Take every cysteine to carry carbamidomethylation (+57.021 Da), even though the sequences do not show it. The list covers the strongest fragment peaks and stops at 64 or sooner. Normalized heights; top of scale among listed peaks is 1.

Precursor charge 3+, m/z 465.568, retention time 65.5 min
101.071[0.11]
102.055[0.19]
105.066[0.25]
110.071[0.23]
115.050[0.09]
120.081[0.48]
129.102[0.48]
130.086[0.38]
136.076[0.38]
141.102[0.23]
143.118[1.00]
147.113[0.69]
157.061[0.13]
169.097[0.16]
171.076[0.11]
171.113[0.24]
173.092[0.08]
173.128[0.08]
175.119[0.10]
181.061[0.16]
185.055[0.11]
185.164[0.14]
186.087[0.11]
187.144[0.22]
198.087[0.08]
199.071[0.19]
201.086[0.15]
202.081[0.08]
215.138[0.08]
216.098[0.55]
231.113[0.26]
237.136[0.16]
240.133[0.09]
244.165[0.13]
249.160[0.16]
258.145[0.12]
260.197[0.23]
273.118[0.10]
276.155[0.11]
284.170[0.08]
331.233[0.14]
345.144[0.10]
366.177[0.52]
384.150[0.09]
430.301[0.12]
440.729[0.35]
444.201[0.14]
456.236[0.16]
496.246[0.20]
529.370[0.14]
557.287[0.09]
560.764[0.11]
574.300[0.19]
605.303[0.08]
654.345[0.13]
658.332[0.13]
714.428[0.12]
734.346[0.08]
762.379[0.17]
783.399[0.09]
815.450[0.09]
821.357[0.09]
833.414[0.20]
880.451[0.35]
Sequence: GLSQEPGAHLEEK
Reliability: near certain, 99%
Lower-ranked matches: none in contention
Modified residues: none; Calculated monoisotopic mass: 1393.6838 Da; Explained intensity: 38%; Species: Homo sapiens; Precursor neutral mass: 1393.682 Da; Residues whose order the peaks leave open: G1-L2, Q4-E5, G7-E11
Explained peaks:
101.071[0.11] (immonium Q)
102.055[0.19] (immonium E)
105.066[0.25] (?)
110.071[0.23] (immonium H)
115.050[0.09] (?)
120.081[0.48] (?)
129.102[0.48] (y(1)-H2O)
130.086[0.38] (y(1)-NH3)
136.076[0.38] (?)
141.102[0.23] (?)
143.118[1.00] (a(2))
147.113[0.69] (y(1))
157.061[0.13] (?)
169.097[0.16] (?)
171.076[0.11] (?)
171.113[0.24] (b(2))
173.092[0.08] (?)
173.128[0.08] (?)
175.119[0.10] (?)
181.061[0.16] (?)
185.055[0.11] (?)
185.164[0.14] (?)
186.087[0.11] (?)
187.144[0.22] (?)
198.087[0.08] (?)
199.071[0.19] (?)
201.086[0.15] (?)
202.081[0.08] (?)
215.138[0.08] (?)
216.098[0.55] (?)
231.113[0.26] (?)
237.136[0.16] (?)
240.133[0.09] (b(3)-H2O)
244.165[0.13] (?)
249.160[0.16] (?)
258.145[0.12] (b(3))
260.197[0.23] (?)
273.118[0.10] (?)
276.155[0.11] (y(2))
284.170[0.08] (?)
331.233[0.14] (?)
345.144[0.10] (?)
366.177[0.52] (?)
384.150[0.09] (?)
430.301[0.12] (?)
440.729[0.35] (y(8)²⁺)
444.201[0.14] (?)
456.236[0.16] (?)
496.246[0.20] (y(9)-H2O²⁺)
529.370[0.14] (?)
557.287[0.09] (?)
560.764[0.11] (y(10)-NH3²⁺)
574.300[0.19] (?)
605.303[0.08] (internal PGAHLE)
654.345[0.13] (?)
658.332[0.13] (?)
714.428[0.12] (?)
734.346[0.08] (?)
762.379[0.17] (?)
783.399[0.09] (y(7))
815.450[0.09] (?)
821.357[0.09] (?)
833.414[0.20] (?)
880.451[0.35] (y(8))

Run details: Sample source (organism): Homo sapiens. Sample conditions: material: cell line; strain: TYKNUCP. Digestion was done with trypsin. Peptide fragmentation: HCD.